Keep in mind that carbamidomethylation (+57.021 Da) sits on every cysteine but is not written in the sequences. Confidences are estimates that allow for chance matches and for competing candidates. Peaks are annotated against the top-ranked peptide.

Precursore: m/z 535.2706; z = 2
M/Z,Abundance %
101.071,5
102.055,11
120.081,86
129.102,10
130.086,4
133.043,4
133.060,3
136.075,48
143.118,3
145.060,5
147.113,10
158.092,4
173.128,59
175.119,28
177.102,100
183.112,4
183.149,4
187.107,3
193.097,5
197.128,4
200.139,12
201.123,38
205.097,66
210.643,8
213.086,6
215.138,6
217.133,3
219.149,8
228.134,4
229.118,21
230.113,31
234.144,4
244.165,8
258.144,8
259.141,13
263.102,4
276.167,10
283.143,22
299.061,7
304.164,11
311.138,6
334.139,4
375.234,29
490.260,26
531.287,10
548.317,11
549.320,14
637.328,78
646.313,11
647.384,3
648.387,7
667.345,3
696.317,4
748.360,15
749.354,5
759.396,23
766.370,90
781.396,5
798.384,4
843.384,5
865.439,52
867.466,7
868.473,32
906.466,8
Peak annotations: 102.055 immonium E, 120.081 immonium F, 158.092 y1-NH3, 173.128 internal VT-CO, 175.119 y1, 177.102 a2, 183.112 internal VT-H2O, 201.123 internal VT, 205.097 b2, 229.118 internal VE, 259.141 y2-NH3, 263.102 internal FD, 276.167 y2, 304.164 b3, 375.234 y3, 490.260 y4, 637.328 y5, 748.360 y6-H2O, 766.370 y6, 865.439 y7
What it could be:
1) GFVEFDVTR (firm, 99%)
PTMs: none
Molecular formula: C49H72N12O15
Calculated monoisotopic mass: 1068.5240 Da
Share of listed intensity explained: 65%
Bond coverage: 7 of 8
Observed mass: 1068.527 Da

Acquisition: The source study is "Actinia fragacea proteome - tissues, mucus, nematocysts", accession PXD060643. Sample from Actinia fragacea. Protease for the digest: trypsin. The instrument was Q Exactive HF.